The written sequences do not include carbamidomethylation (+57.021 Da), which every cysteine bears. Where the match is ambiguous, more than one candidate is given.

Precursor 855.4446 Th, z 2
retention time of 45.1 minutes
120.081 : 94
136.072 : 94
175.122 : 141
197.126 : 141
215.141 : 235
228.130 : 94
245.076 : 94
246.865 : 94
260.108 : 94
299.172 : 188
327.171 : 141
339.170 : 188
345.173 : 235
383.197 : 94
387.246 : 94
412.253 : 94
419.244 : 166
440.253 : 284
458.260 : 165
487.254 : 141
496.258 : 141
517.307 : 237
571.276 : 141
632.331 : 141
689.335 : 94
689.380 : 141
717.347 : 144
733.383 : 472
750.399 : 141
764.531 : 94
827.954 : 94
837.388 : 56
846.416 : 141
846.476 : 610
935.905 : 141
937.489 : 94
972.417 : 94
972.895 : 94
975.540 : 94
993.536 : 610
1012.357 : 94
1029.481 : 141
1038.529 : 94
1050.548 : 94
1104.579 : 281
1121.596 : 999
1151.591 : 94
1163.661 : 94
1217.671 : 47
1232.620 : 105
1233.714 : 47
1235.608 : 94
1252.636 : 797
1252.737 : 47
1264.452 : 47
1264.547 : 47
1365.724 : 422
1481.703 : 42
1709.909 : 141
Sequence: GTSVLMQFITDTLQR
Chance of being right: 0.99
PTMs: none; Elemental formula: C74H124N20O24S; Monoisotopic mass: 1708.8818 Da; Precursor error: -4.2 ppm; Intensity explained: 60%; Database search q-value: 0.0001; Protein: Histidine--tRNA ligase, cytoplasmic (CEY00_Acc12905, A0A2R6R0Q9); Measured neutral mass: 1708.875 Da; Stretches of unproven order: G1-V4, T12-Q14
Assigned peaks: imm(F) (120.081), y1 (175.122), internal-MQ (260.108), b4-H2O (327.171), b4 (345.173), b5-H2O (440.253), b5 (458.260), y4 (517.307), y5 (632.331), b7 (717.347), y6 (733.383), b8-H2O (846.416), y7 (846.476), y8-H2O (975.540), y8 (993.536), y9-NH3 (1104.579), y9 (1121.596), y10-NH3 (1235.608), y10 (1252.636), y11 (1365.724)

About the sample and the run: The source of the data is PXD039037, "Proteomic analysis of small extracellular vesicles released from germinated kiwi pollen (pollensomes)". The sample originates from Actinidia chinensis. Experimental condition: material: extracellular vesicles from pollen; treatment: germinated pollen; medium: germination medium (10% sucrose, boric acid, calcium nitrate). For digestion, trypsin was used. Recorded on TripleTOF 6600.